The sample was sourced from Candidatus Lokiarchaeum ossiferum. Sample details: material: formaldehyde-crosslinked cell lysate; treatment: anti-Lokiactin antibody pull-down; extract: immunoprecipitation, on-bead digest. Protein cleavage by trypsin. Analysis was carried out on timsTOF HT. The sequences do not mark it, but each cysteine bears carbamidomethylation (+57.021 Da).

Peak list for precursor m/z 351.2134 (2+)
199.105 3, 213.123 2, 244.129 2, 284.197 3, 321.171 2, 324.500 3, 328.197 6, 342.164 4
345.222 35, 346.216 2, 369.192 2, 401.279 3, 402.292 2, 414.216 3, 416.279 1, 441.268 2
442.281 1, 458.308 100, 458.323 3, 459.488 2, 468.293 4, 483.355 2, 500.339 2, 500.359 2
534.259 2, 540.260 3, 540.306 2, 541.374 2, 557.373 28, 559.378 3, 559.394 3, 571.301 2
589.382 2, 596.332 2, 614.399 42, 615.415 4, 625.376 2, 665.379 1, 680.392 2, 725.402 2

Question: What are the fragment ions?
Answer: b3+ (244.129) | LGI internal (284.197) | y3-NH3+ (328.197) | y3+ (345.222) | y4+ (458.308) | y5+ (557.373) | y6+ (614.399)

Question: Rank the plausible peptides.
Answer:
1. SGVLGIR [90%]